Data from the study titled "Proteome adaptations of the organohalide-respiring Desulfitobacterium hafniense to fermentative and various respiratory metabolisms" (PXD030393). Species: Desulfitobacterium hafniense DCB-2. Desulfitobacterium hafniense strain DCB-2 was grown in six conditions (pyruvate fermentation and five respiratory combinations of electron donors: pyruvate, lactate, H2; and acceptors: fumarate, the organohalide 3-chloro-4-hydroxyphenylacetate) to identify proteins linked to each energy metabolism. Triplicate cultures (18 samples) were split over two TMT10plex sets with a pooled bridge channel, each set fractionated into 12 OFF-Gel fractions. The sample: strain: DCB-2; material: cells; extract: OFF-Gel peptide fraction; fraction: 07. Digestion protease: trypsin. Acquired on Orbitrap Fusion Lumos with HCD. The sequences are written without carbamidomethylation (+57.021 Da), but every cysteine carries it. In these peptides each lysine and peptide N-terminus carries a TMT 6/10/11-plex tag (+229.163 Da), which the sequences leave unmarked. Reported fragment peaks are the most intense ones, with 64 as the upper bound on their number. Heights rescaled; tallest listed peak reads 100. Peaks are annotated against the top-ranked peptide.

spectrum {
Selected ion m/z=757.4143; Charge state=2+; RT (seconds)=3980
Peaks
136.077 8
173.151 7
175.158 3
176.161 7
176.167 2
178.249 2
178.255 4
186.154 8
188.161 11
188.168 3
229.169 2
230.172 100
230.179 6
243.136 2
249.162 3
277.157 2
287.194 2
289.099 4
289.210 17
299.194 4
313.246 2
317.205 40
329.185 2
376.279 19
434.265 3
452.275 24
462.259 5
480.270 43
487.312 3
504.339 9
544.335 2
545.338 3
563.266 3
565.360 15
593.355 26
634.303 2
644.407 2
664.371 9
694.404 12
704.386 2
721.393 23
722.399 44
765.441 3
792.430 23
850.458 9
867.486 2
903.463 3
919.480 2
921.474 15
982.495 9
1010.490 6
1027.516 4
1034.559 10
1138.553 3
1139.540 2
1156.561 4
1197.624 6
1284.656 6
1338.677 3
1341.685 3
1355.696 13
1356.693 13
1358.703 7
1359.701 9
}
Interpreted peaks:
376.279,y1 +K
504.339,y2 +Q
664.371,y3 +C
721.393,y4 +G
792.430,y5 +A
921.474,y6 +E
1034.559,y7 +L
1197.624,y8 +Y
317.205,b1 +S
480.270,b2 +Y
593.355,b3 +L
722.399,b4 +E
850.458,b6 +AG
1010.490,b7 +C
1138.553,b8 +Q
487.312,y2-17
903.463,y6-18
462.259,b2-18
704.386,b4-18
289.210,a1
452.275,a2
565.360,a3
694.404,a4
982.495,a7
243.136,LE internal
249.162,YL-28 internal
277.157,YL internal
289.099,CQ internal
136.077,imm. Y
230.172,whole tag
Interpretation: SYLEAGCQK
Chance of being right: 99%
Theoretical neutral mass: 1512.8012 Da
Error: +8.5 ppm
Bonds covered: 8 of 8
Order not fixed by the main ion series: none